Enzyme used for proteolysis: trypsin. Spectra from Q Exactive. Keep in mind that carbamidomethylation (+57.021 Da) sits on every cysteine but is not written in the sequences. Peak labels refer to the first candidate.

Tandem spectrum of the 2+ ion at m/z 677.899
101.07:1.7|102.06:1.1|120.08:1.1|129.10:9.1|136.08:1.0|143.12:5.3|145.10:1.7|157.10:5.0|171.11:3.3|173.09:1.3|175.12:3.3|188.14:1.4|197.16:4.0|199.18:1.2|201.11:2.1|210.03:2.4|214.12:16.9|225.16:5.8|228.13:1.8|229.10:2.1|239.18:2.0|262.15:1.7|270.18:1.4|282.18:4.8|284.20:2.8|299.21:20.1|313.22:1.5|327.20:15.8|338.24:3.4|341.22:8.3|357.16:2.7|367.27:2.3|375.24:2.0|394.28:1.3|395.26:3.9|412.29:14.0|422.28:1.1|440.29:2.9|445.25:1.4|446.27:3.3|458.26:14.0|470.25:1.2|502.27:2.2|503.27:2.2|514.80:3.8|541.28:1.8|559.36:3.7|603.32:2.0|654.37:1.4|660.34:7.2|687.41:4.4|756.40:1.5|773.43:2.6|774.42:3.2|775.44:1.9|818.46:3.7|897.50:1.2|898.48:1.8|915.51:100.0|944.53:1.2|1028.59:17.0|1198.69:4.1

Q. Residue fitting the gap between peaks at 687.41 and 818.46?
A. The distance between the peaks is 131.05, which fits the residue mass of methionine (M), 131.04.

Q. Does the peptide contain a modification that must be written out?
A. The answer is no.

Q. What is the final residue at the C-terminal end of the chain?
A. R, arginine.

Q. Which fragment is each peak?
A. 175.12 -> y1 +R, 262.15 -> y2 +S, 375.24 -> y3 +L, 446.27 -> y4 +A, 559.36 -> y5 +L, 687.41 -> y6 +Q, 818.46 -> y7 +M, 915.51 -> y8 +P, 458.26 -> y8++, 1028.59 -> y9 +L, 514.80 -> y9++, 1198.69 -> y11 +GL, 157.10 -> b2 +GV, 214.12 -> b3 +G, 327.20 -> b4 +L, 440.29 -> b5 +L, 897.50 -> y8-H2O, 898.48 -> y8-NH3, 422.28 -> b5-H2O, 129.10 -> a2, 299.21 -> a4, 412.29 -> a5, 143.12 -> GL-CO internal, 171.11 -> GL internal, 201.11 -> PM-CO internal, 229.10 -> PM internal, 270.18 -> VGL internal, 284.20 -> GLL internal, 357.16 -> PMQ internal, 541.28 -> PMQLA internal, 654.37 -> PMQLAL internal, 101.07 -> immonium Q

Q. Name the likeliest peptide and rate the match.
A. GVGLLPMQLALSR
Estimated probability: 99%
Next best: n/a
Likely also present: TAQELNVSLEGIIGTGGGVGR, 3+, precursor 676.70. Ions: 173.09 -> b2, 445.25 -> y5, 502.27 -> y6, 603.32 -> y7, 660.34 -> y8, 773.43 -> y9